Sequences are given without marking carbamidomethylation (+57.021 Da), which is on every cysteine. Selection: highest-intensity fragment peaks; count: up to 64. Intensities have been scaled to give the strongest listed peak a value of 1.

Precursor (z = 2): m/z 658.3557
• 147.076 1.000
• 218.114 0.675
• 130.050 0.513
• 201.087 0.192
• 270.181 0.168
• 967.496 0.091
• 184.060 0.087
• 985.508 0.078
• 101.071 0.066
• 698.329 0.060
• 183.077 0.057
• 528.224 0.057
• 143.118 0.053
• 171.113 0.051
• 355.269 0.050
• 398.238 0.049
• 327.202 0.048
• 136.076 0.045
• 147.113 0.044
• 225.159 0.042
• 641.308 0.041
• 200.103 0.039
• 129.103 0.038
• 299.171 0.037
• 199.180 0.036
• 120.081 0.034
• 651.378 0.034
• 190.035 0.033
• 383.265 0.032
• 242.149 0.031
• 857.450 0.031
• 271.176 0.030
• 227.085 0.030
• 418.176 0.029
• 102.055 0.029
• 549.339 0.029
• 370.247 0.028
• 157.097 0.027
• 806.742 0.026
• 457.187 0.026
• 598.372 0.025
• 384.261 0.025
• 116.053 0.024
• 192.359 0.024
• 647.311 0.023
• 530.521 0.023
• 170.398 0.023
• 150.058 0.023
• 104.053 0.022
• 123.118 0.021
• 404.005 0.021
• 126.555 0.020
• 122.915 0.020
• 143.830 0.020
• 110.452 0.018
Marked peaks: 147.08: y1, 218.11: y2, 157.10: b2, 270.18: b3, 383.27: b4, 857.45: b10, 985.51: b12, 130.05: y1-NH3, 200.10: y2-H2O, 201.09: y2-NH3, 651.38: b8-H2O, 967.50: b12-H2O, 129.10: a2, 355.27: a4, 143.12: int. GI-CO, 171.11: int. GI, 242.15: int. IGA, 299.17: int. IGAG, 101.07: immonium Q, 104.05: immonium M
Proposed peptides:
- VGIIGAGTMGAGIAQ 0.99
Mods: none
Chemical formula: C56H98N16O18S
Explained intensity: 73%
Backbone bonds with an ion: 7 of 14
Neutral mass: 1314.697 Da
Termini: one end was not made by the enzyme

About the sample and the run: The peptides come from proteins digested with trypsin. Acquisition: HCD on Q Exactive HF.